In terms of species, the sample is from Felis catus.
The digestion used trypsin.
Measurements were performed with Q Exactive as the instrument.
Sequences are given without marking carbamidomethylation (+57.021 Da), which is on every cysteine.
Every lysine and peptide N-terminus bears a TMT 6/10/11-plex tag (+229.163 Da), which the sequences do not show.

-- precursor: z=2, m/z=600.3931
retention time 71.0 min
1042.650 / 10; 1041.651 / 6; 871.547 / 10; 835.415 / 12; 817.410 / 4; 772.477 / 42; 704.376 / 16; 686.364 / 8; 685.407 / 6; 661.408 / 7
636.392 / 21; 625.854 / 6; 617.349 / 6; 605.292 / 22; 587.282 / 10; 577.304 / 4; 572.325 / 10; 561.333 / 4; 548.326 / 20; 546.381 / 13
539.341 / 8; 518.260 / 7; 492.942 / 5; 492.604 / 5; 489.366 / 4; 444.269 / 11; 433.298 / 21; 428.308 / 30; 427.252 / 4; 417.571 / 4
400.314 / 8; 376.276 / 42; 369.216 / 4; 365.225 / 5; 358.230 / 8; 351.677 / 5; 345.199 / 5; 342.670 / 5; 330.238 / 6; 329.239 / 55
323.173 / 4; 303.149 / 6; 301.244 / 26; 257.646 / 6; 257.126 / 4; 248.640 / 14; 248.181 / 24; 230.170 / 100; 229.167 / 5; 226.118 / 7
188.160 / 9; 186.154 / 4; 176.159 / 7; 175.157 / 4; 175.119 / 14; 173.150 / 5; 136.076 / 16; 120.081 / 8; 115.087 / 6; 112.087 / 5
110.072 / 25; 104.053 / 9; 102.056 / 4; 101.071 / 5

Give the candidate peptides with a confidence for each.
VVPEGIK
Reliability: good, 95%

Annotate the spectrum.
102.056 = immonium E; 230.170 = intact tag; 301.244 = a(1); 329.239 = b(1); 376.276 = y(1); 400.314 = a(2); 428.308 = b(2); 546.381 = y(3); 636.392 = b(4)-H2O; 772.477 = y(5); 871.547 = y(6)

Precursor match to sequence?
Theoretical m/z 600.3918; mass error +2.1 ppm.